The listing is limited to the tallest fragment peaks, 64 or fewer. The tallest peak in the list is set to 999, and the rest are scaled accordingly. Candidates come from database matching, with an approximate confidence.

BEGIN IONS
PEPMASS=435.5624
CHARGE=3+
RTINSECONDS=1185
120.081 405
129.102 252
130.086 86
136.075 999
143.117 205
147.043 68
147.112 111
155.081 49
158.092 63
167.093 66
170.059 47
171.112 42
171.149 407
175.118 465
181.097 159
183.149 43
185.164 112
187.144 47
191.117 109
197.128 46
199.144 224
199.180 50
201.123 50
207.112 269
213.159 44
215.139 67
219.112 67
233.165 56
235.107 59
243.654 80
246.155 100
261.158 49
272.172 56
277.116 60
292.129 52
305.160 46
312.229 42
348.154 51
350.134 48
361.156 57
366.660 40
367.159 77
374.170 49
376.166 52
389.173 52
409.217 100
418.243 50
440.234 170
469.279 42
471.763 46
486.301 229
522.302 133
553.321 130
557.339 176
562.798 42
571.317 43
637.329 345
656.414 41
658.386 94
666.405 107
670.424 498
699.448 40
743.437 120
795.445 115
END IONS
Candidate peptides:
  YQAFELIH(cam)AR 0.90
Modifications: carbamidomethylation on H8; Chemical formula: C60H89N17O16; Calculated mass: 1303.6673 Da; Precursor error: -1.5 ppm; Matched intensity: 34%; Bonds covered: 9 of 9; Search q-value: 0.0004; Measured neutral mass: 1303.665 Da
Peak labels:
120.081 Imm-F
136.075 Imm-Y
158.092 y1-NH3+
175.118 y1+
246.155 y2+
292.129 b2+
348.154 internal AFE
440.234 y3+
471.763 y7++
553.321 y4+
562.798 y9-NH3++
571.317 y9++
666.405 y5+
795.445 y6+

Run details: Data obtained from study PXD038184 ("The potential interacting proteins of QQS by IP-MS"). Biological source: Arabidopsis thaliana. The sample: material: anthers; time: flower stage 12-15; extract: immunoprecipitate. Digested with trypsin. Acquisition: HCD on LTQ.